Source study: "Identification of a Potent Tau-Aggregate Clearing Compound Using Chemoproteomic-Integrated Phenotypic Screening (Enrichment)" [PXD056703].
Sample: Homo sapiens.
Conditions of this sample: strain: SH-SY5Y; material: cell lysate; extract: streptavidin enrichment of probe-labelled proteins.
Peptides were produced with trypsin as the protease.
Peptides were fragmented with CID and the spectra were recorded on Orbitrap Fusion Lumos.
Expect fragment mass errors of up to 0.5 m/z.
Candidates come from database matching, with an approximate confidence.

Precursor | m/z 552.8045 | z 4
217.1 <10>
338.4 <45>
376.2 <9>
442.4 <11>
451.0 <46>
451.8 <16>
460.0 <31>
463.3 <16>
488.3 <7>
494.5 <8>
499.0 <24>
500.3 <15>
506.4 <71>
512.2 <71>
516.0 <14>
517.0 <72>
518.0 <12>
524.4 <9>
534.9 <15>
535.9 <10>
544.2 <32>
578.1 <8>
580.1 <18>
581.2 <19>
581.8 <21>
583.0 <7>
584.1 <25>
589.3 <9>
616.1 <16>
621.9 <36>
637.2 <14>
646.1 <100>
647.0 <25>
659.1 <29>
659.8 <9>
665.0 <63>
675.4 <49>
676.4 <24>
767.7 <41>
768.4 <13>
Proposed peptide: SEENTK(tmt)EEK(tmt)PDSK(tmt) (0.99)
Modified residues: a TMT 6/10/11-plex tag on K6, a TMT 6/10/11-plex tag on K9 and a TMT 6/10/11-plex tag on K13; Chemical formula: C85[13C]12H161N20[15N]3O34; Theoretical neutral mass: 2207.1890 Da; Error: -0.0 ppm; Intensity explained: 61%; Bonds covered: 8 of 12; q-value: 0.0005; Precursor neutral mass: 2207.189 Da
Fragment ions:
217.1 <10> (b2)
338.4 <45> (y4 2+)
376.2 <9> (y1)
442.4 <11> (?)
451.0 <46> (b6-H2O 2+)
451.8 <16> (?)
460.0 <31> (b6 2+ or b4)
463.3 <16> (y2)
488.3 <7> (?)
494.5 <8> (?)
499.0 <24> (?)
500.3 <15> (?)
506.4 <71> (?)
512.2 <71> (b9 3+)
516.0 <14> (?)
517.0 <72> (y5 2+)
518.0 <12> (?)
524.4 <9> (b7 2+)
534.9 <15> (?)
535.9 <10> (?)
544.2 <32> (?)
578.1 <8> (?)
580.1 <18> (?)
581.2 <19> (?)
581.8 <21> (y6 2+)
583.0 <7> (?)
584.1 <25> (?)
589.3 <9> (b8 2+)
616.1 <16> (?)
621.9 <36> (y10 3+)
637.2 <14> (?)
646.1 <100> (y7 2+)
647.0 <25> (?)
659.1 <29> (?)
659.8 <9> (?)
665.0 <63> (y11 3+)
675.4 <49> (y4)
676.4 <24> (y4 M+1)
767.7 <41> (b9 2+)
768.4 <13> (?)